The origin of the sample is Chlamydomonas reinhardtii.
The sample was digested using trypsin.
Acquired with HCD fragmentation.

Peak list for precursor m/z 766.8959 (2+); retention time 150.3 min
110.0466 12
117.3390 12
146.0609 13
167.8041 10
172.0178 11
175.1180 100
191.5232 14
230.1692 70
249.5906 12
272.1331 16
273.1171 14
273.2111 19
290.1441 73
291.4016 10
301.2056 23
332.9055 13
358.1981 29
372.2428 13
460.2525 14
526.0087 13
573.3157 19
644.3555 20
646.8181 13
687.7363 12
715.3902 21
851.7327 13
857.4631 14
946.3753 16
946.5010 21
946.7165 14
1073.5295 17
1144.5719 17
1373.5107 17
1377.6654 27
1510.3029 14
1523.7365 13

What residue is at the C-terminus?
Arginine, symbol R.

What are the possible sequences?
  (tmt)-AANSAAAASEAVDR, very high, 99%

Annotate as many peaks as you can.
175.1180 -> y(1) | 230.1692 -> intact tag | 272.1331 -> y(2)-18 | 273.1171 -> y(2)-17 | 273.2111 -> a(1) | 290.1441 -> y(2) | 301.2056 -> b(1) | 372.2428 -> b(2) | 460.2525 -> y(4) | 573.3157 -> b(4) | 644.3555 -> b(5) | 715.3902 -> b(6) | 857.4631 -> b(8) | 1073.5295 -> b(10) | 1144.5719 -> b(11)

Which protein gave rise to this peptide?
Central pair complex 1 (CPC1, Q6J4H1), residues 1033 to 1046.

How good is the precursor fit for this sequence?
theoretical_mz=766.8969; error=-1.4 ppm.

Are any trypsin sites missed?
It has none.

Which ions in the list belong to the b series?
b1, b2, b4, b5, b6, b8, b10 and b11.